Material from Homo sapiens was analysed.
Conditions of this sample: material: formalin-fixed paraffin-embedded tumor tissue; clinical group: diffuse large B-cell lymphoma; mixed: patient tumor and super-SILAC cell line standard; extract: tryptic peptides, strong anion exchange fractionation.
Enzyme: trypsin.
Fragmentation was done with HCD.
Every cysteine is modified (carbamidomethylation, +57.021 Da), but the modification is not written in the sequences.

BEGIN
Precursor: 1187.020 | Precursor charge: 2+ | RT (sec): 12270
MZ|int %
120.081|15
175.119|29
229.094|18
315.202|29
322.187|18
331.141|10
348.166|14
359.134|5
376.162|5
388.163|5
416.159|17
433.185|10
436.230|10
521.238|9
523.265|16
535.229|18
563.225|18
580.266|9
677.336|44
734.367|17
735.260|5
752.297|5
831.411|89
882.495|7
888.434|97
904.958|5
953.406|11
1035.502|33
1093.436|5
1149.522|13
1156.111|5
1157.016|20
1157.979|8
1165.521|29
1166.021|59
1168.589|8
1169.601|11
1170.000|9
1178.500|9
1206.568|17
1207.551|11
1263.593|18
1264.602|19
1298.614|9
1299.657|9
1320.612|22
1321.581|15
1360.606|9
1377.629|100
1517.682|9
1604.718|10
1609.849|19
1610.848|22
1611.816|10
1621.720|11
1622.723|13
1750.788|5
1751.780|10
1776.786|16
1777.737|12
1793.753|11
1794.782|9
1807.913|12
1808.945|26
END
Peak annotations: 120.081 -> imm F | 175.119 -> y1 | 229.094 -> b3 | 322.187 -> y2 | 348.166 -> a4 | 359.134 -> b4-NH3 | 376.162 -> b4 | 416.159 -> b5-NH3 | 433.185 -> b5 | 436.230 -> y3 | 523.265 -> y4 | 563.225 -> b6-NH3 | 677.336 -> y6 | 734.367 -> y7 | 752.297 -> b8 | 831.411 -> y8 | 888.434 -> y9 | 1035.502 -> y10 | 1093.436 -> b12-NH3 | 1178.500 -> prec-NH3^2+ | 1206.568 -> y12 | 1263.593 -> y13 | 1264.602 -> y13 isotope | 1320.612 -> y14 | 1360.606 -> y15-NH3 | 1377.629 -> y15 | 1517.682 -> y16-NH3 | 1604.718 -> y17-NH3 | 1776.786 -> y19-NH3 | 1793.753 -> b20
Call: GGNFGFGDSR(+0.98)GGGGNFGPGPGSNFR
Probability: 0.99
Modifications: citrullination on R10
Molecular formula: C102H141N33O34
Monoisotopic mass: 2372.0319 Da
Share of listed intensity explained: 60%
From protein: Heterogeneous nuclear ribonucleoproteins A2/B1 (HNRNPA2B1, P22626)
Organism: Homo sapiens
Observed mass: 2372.025 Da
Order not shown by the fragments: G1-N3, F6-D8, S9-R10, G14-N15